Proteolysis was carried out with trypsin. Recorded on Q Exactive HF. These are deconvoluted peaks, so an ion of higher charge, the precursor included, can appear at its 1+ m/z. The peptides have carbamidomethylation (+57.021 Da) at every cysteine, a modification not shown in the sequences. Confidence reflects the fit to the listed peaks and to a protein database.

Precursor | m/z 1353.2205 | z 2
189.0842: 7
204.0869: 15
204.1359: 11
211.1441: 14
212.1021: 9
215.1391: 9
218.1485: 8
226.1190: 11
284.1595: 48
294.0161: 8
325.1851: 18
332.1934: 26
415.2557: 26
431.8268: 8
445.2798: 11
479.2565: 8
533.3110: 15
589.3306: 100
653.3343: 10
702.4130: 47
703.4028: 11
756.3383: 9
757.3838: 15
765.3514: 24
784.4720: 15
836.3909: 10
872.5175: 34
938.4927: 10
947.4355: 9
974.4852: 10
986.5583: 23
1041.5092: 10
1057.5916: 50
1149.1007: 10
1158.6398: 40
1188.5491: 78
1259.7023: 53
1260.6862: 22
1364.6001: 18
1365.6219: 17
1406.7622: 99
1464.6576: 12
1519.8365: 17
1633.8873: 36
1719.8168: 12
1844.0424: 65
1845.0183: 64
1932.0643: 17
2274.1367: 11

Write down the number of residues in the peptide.
27 residues.

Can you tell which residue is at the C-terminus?
The residue is lysine (K).

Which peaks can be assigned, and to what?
{"204.1359": "y2", "332.1934": "y3", "445.2798": "y4", "589.3306": "y6", "702.4130": "y7", "872.5175": "y9", "986.5583": "y10", "1057.5916": "y11", "1158.6398": "y12", "1259.7023": "y13", "1406.7622": "y14", "1519.8365": "y15", "1633.8873": "y16", "1844.0424": "y18", "189.0842": "b2", "415.2557": "b4", "2274.1367": "y23-NH3", "284.1595": "b3-H2O", "757.3838": "b8-H2O", "211.1441": "int(PI)", "215.1391": "int(TL)", "325.1851": "int(PIN)"}

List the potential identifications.
STLITDGSSPINLFTTANGLLGSLQGK
Match confidence: 0.99

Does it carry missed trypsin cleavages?
Zero missed sites.

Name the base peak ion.
m/z 589.3306, ion y6, the last 6 residues (GSLQGK), charge 1+.

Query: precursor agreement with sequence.
The theoretical value, m/z 1353.2214, yields a relative error of -0.7 ppm.

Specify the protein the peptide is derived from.
Major vault protein (mvp, Q6P3L0), residues 833 to 859.